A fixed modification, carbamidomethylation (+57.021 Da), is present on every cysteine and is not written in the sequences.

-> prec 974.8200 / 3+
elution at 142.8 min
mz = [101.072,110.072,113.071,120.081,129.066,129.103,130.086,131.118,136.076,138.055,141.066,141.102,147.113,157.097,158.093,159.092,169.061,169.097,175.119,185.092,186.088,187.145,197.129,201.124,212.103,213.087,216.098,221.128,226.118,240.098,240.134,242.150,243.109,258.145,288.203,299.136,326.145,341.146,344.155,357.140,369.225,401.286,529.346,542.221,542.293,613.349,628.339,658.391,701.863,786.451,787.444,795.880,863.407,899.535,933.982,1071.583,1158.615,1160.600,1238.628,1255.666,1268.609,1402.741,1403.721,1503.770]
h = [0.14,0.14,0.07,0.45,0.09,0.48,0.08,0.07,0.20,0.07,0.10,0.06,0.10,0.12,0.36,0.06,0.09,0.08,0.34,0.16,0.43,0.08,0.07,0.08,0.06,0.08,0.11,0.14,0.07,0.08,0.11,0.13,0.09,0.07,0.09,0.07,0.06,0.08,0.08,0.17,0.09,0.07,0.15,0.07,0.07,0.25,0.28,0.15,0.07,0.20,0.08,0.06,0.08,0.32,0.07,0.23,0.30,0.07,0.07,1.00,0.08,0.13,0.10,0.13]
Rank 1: NAGTNTDGFKEQGVTFPSGDIQEQLIR
Estimated probability: 90%
Other candidates: -
PTMs: none | Calculated mass: 2921.4155 Da | Error: +7.7 ppm | Observed mass: 2921.438 Da
Explained peaks:
- 101.072: Q immonium
- 120.081: F immonium
- 129.066: internal-AG
- 129.103: internal-GV-CO
- 157.097: internal-GV
- 158.093: a2
- 169.061: b2-NH3
- 175.119: y1
- 185.092: internal-PS
- 186.088: b2
- 201.124: internal-VT
- 216.098: internal-TN
- 240.134: internal-KE-H2O
- 242.150: internal-IQ
- 243.109: b3
- 258.145: internal-KE
- 288.203: y2
- 326.145: b4-H2O
- 344.155: b4
- 357.140: internal-PSGD
- 401.286: y3
- 529.346: y4
- 542.221: b6-NH3
- 628.339: y11++
- 658.391: y5
- 701.863: y12++
- 786.451: y6
- 899.535: y7
- 1071.583: y9
- 1158.615: y10
- 1238.628: y11-NH3
- 1255.666: y11
- 1402.741: y12
- 1503.770: y13

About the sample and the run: Sampled organism(s): Homo sapiens. Spectra were acquired by HCD fragmentation.